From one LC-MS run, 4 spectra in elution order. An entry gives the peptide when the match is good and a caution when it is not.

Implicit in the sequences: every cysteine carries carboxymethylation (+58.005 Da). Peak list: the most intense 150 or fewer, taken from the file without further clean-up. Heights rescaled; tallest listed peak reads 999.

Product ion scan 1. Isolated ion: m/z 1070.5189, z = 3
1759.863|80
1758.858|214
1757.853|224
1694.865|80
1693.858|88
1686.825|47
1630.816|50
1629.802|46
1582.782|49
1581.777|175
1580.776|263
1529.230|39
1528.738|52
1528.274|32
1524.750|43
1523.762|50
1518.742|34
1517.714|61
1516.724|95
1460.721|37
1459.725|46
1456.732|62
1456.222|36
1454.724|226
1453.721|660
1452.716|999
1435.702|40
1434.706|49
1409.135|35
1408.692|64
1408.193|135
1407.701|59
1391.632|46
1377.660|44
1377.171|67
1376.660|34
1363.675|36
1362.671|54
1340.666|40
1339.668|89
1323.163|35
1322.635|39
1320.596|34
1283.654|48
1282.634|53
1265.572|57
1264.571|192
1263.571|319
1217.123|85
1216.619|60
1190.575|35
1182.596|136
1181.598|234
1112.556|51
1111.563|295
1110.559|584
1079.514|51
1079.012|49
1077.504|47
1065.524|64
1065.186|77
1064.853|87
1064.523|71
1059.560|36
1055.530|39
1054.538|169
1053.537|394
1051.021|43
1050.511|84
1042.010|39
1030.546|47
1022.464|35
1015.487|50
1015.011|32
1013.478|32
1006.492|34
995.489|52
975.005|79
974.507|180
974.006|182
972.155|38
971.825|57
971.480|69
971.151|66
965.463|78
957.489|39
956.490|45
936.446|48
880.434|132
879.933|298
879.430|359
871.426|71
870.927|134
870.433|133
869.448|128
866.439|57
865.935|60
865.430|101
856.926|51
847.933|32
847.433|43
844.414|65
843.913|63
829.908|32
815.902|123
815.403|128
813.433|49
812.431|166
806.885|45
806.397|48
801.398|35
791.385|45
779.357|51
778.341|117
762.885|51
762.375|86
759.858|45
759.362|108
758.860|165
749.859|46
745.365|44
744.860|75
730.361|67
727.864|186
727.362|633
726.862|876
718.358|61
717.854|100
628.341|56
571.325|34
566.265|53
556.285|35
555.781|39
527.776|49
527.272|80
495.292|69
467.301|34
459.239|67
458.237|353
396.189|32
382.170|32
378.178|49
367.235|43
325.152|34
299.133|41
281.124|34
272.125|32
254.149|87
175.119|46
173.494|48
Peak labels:
175.119 y1 +R
458.237 y4 +PGE
571.325 y5 +L
628.341 y6 +G
812.431 y8 +PS
869.448 y9 +G
956.490 y10 +S
1053.537 y11 +P
527.272 y11(2+)
1110.559 y12 +G
555.781 y12(2+)
1181.598 y13 +A
1282.634 y14 +T
1339.668 y15 +G
1452.716 y16 +P(+15.99)
726.862 y16(2+)
1523.762 y17 +A
762.375 y17(2+)
1580.776 y18 +G
1693.858 y19 +L
847.433 y19(2+)
974.006 y22(2+) +PGV
1216.619 y27(2+)
1407.701 y31(2+)
1456.222 y32(2+) +P
299.133 b4
396.189 b5 +P
566.265 b7 +P(+15.99)G
778.341 b9 +PD
1077.504 b12 +GNK
1263.571 b14 +GE
1516.724 b17 +PGV
758.860 b17(2+)
1629.802 b18 +L
815.403 b18(2+)
1686.825 b19 +G
843.913 b19(2+)
1757.853 b20 +A
879.430 b20(2+)
1050.511 b24(2+)
1079.012 b25(2+) +G
1376.660 b32(2+)
1434.706 y16-H2O
717.854 y16-H2O(2+)
281.124 b4-H2O
378.178 b5-H2O
749.859 b17-H2O(2+)
806.397 b18-H2O(2+)
806.885 b18-NH3(2+)
870.433 b20-H2O(2+)
1190.575 b28-H2O(2+)
1064.523 p-H2O(3+)
254.149 internal-PGV
272.125 internal-P(+15.99)GT
325.152 internal-GPP(+15.99)G
367.235 internal-PGVL
495.292 internal-PGVLGA
459.239 y4+i
527.776 y11(2+)+i
556.285 y12(2+)+i
718.358 y16-H2O(2+)+i
727.362 y16(2+)+i
727.864 y16(2+)+2i
759.362 b17(2+)+i
759.858 b17(2+)+2i
813.433 y8+i
815.902 b18(2+)+i
844.414 b19(2+)+i
847.933 y19(2+)+i
879.933 b20(2+)+i
880.434 b20(2+)+2i
957.489 y10+i
974.507 y22(2+)+i
975.005 y22(2+)+2i
1051.021 b24(2+)+i
1054.538 y11+i
1064.853 p-H2O(3+)+i
1065.186 p-H2O(3+)+2i
1065.524 p-H2O(3+)+3i
1079.514 b25(2+)+i
1111.563 y12+i
1182.596 y13+i
1217.123 y27(2+)+i
1264.571 b14+i
1265.572 b14+2i
1340.666 y15+i
1377.171 b32(2+)+i
1408.193 y31(2+)+i
1408.692 y31(2+)+2i
1435.702 y16-H2O+i
1453.721 y16+i
1454.724 y16+2i
1456.732 y32(2+)+i
1581.777 y18+i
1582.782 y18+2i
1630.816 b18+i
1694.865 y19+i
1758.858 b20+i
1759.863 b20+2i
Candidate peptides:
1. GPSGPP(+15.99)GPDGNKGEPGVLGAP(+15.99)GTAGPSGPSGLPGER (70%)

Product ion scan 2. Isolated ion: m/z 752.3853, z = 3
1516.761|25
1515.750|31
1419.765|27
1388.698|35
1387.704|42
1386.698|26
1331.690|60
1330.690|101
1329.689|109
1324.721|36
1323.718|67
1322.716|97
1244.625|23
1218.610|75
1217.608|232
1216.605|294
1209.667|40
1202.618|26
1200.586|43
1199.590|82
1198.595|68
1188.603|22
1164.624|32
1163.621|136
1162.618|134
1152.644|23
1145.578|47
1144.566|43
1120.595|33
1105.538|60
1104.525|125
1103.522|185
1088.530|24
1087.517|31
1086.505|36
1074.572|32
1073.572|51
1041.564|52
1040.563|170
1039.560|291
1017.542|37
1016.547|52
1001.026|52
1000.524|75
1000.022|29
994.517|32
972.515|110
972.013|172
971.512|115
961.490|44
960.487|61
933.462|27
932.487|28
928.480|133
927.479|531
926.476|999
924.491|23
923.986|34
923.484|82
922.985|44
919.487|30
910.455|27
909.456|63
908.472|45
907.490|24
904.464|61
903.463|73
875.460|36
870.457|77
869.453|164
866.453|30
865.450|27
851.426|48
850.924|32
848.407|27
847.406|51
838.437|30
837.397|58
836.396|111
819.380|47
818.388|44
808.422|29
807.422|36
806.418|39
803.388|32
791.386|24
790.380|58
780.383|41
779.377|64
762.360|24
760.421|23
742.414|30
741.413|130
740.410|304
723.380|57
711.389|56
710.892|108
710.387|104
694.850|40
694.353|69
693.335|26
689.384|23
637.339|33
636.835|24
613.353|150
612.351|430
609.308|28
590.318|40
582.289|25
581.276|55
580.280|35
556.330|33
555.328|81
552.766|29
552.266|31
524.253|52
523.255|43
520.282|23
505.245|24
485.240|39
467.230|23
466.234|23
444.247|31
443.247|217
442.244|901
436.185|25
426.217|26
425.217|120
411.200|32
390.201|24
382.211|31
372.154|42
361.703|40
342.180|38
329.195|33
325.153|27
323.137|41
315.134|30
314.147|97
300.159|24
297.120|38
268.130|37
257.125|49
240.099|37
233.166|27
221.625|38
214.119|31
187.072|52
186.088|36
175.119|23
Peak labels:
175.119 y1 +R
329.195 y3 +GP
442.244 y4 +P(+15.99)
221.625 y4(2+)
555.328 y5 +I
612.351 y6 +G
740.410 y7 +Q
869.453 y8 +E
926.476 y9 +G
1039.560 y10 +I
520.282 y10(2+)
1152.644 y11 +L
1209.667 y12 +G
1322.716 y13 +P(+15.99)
1419.765 y14 +P
710.387 y14(2+)
866.453 y18(2+)
922.985 y19(2+) +P(+15.99)
971.512 y20(2+) +P
1000.022 y21(2+) +G
257.125 b3 +GAQ
314.147 b4 +G
411.200 b5 +P
524.253 b6 +P(+15.99)
581.276 b7 +G
779.377 b9 +PT
836.396 b10 +G
1103.522 b13 +PP(+15.99)G
1216.605 b14 +L
1329.689 b15 +I
1386.698 b16 +G
1515.750 b17 +E
425.217 y4-NH3
723.380 y7-NH3
908.472 y9-H2O
909.456 y9-NH3
240.099 b3-NH3
297.120 b4-NH3
818.388 b10-H2O
1198.595 b14-H2O
1188.603 a14
186.088 internal-QG
187.072 internal-GE
268.130 internal-GPP(+15.99)
300.159 internal-IGE
315.134 internal-GEQ
325.153 internal-GPP(+15.99)G
372.154 internal-GEQG
466.234 internal-PP(+15.99)GPT
523.255 internal-PP(+15.99)GPTG
426.217 y4-NH3+i
443.247 y4+i
444.247 y4+2i
556.330 y5+i
613.353 y6+i
710.892 y14(2+)+i
711.389 y14(2+)+2i
741.413 y7+i
742.414 y7+2i
780.383 b9+i
837.397 b10+i
870.457 y8+i
910.455 y9-NH3+i
923.484 y19(2+)+i
923.986 y19(2+)+2i
924.491 y19(2+)+3i
927.479 y9+i
928.480 y9+2i
972.013 y20(2+)+i
972.515 y20(2+)+2i
1040.563 y10+i
1041.564 y10+2i
1104.525 b13+i
1199.590 b14-H2O+i
1200.586 b14-H2O+2i
1217.608 b14+i
1218.610 b14+2i
1323.718 y13+i
1324.721 y13+2i
1330.690 b15+i
1331.690 b15+2i
1387.704 b16+i
1388.698 b16+2i
1516.761 b17+i
Candidate peptides:
1. GAQGPP(+15.99)GPTGPP(+15.99)GLIGEQGIP(+15.99)GPR (90%)
Bond coverage: 19 of 23

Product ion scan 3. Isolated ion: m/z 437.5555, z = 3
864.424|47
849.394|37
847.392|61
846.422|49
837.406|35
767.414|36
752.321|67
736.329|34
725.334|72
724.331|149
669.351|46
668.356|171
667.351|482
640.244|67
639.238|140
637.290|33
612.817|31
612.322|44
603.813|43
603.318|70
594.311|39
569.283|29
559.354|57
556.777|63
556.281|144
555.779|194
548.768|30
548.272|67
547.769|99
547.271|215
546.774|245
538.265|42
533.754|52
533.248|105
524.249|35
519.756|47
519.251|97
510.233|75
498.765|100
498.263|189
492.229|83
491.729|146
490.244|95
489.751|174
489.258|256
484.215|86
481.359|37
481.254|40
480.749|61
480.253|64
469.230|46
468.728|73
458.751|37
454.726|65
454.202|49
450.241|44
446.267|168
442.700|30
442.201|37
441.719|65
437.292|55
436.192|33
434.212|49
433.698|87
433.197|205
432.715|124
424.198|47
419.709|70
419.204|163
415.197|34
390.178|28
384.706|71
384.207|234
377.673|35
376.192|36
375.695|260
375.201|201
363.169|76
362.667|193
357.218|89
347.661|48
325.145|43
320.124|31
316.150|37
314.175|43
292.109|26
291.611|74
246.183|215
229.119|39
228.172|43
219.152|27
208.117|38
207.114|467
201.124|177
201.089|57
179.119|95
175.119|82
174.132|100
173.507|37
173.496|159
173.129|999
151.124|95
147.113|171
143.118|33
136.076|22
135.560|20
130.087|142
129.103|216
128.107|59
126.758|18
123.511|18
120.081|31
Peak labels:
147.113 y1 +K
246.183 y2 +V
446.267 y4 +AE
559.354 y5 +I
441.719 y8(2+) +D(+37.95)GI
498.263 y9(2+) +L
555.779 y10(2+) +D
612.322 y11(2+) +L
201.124 b2 +SL
316.150 b3 +D
639.238 b6 +LD(+37.95)G
752.321 b7 +I
129.103 y1-H2O
130.087 y1-NH3
228.172 y2-H2O
357.218 y3-H2O
864.424 y8-H2O
432.715 y8-H2O(2+)
433.197 y8-NH3(2+)
489.258 y9-H2O(2+)
489.751 y9-NH3(2+)
546.774 y10-H2O(2+)
603.318 y11-H2O(2+)
847.392 b8-H2O
173.129 a2
724.331 a7
201.089 internal-AE
229.119 internal-LD
314.175 internal-IAE
174.132 a2+i
433.698 y8-NH3(2+)+i
498.765 y9(2+)+i
547.271 y10-H2O(2+)+i
547.769 y10-H2O(2+)+2i
548.272 y10-H2O(2+)+3i
556.281 y10(2+)+i
640.244 b6+i
725.334 a7+i
Candidate peptides:
1. SLDLDGIIAEVK with a calcium ion in place of two protons (+37.947 Da) (unlocalised) (90%)

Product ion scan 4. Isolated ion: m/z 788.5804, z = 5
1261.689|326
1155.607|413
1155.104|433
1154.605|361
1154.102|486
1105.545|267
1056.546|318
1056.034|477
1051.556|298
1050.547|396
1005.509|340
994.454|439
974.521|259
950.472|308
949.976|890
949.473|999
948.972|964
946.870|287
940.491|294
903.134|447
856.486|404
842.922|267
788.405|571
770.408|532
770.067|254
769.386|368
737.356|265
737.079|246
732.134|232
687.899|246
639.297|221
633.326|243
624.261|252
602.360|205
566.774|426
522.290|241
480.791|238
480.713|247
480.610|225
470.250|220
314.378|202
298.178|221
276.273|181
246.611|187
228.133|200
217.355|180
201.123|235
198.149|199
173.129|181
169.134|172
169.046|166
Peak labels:
522.290 y4
842.922 y14(2+)
948.972 y16(2+) +PD
1005.509 y17(2+) +I
1056.034 y18(2+) +T
1154.102 y20(2+) +PV
228.133 b2 +LN
298.178 internal-PVT
949.473 y16(2+)+i
949.976 y16(2+)+2i
950.472 y16(2+)+3i
1154.605 y20(2+)+i
1155.104 y20(2+)+2i
1155.607 y20(2+)+3i
Candidate peptides:
1. LNEIDFYEAFMEEPVTIPDKPNSEEEIVHFVEK picked at isotope +1 (60%)

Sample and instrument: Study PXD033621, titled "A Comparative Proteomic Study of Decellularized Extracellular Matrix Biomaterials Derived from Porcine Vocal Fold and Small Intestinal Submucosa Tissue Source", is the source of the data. Organism: Sus scrofa. The study compares the proteomes of decellularized extracellular matrix (dECM) biomaterials from two porcine tissue sources. Native vocal fold tissue, vocal fold dECM, and a commercial small intestinal submucosa dECM were each analysed in six runs. The sample: material: vocal fold; treatment: decellularized. The digesting enzyme was trypsin. What were the spectra measured on? Orbitrap Fusion.